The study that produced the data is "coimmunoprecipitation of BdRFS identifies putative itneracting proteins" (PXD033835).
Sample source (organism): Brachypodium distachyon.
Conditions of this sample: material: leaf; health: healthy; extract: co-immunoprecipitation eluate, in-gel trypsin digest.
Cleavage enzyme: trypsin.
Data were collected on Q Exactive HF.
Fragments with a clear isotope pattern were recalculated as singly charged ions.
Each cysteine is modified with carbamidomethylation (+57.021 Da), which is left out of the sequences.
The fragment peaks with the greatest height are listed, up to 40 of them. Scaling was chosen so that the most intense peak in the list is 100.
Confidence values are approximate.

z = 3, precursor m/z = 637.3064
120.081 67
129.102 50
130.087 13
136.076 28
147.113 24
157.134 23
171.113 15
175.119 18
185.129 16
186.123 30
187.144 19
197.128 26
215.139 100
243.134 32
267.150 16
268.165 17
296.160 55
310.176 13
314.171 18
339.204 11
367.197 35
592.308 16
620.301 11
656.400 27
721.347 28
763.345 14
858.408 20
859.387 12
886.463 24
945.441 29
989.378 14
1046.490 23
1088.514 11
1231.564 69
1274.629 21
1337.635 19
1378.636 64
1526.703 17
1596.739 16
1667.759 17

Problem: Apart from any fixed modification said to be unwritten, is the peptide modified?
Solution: None to report.

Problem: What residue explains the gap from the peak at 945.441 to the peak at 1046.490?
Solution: They sit 101.049 apart, and that matches threonine (T) (residue mass 101.048).

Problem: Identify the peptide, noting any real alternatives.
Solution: ELAAFFGQTSHETTGGTR, very high

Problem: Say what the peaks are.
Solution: {"imm. F": 120.081, "int. LA-CO": 157.134, "y1": 175.119, "int. LA": 185.129, "a2": 215.139, "b2": 243.134, "b3-H2O": 296.160, "b3": 314.171, "b4-H2O": 367.197, "y6": 592.308, "y7": 721.347, "y8": 858.408, "b17-H2O²⁺": 859.387, "y9": 945.441, "y10": 1046.490, "y12": 1231.564, "y13": 1378.636, "y15": 1596.739, "y16": 1667.759}

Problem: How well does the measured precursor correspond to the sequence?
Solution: Calc. m/z 637.3061, error +0.4 ppm.

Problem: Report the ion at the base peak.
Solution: Ion: a2. m/z: 215.139. Corresponds to the first 2 residues (EL), charge 1+, minus CO.